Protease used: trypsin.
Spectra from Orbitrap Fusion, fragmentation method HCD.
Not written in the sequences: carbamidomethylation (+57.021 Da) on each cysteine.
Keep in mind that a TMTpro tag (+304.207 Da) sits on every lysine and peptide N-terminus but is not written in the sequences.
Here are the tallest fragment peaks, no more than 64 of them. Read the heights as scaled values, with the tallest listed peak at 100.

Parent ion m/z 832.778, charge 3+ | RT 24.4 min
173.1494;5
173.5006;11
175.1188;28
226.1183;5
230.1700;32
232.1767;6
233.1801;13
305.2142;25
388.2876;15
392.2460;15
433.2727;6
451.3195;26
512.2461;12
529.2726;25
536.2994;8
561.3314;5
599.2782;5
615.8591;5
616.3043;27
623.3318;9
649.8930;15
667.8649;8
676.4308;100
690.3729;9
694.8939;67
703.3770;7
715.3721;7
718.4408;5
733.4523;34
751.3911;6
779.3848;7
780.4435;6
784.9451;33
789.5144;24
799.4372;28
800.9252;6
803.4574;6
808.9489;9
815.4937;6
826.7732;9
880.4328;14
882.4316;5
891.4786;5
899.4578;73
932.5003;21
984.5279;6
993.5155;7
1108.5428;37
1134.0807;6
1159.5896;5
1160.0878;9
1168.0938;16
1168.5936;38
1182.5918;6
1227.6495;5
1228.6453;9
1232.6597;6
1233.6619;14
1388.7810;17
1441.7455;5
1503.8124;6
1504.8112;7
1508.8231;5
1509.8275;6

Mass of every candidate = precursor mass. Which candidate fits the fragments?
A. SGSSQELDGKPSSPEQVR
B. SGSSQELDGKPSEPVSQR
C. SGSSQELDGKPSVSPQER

C: SGSSQELDGKPSVSPQER. Matching b and y ions: 16 for A, 16 for B and 19 for C.

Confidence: almost certain
Assigned peaks:
y8 899.4578
y10(2+) 694.8939
b8 1108.5428
b10(2+) 799.4372
y1 175.1188
y5 616.3043
y4 529.2726
intact tag 305.2142
b13-17(2+) 932.5003
y10 1388.7810
b1 392.2460
b6 880.4328
y4-17 512.2461
y12(2+) 808.9489
b4 623.3318
precursor-18(3+) 826.7732
b3 536.2994
y6 715.3721
b7 993.5155
y11+i 1504.8112
y11 1503.8124
b5 751.3911
b14(2+) 984.5279
y5-17 599.2782
b12(2+) 891.4786
y8-17 882.4316
internal-LDGK 718.4408
internal-PQ 226.1183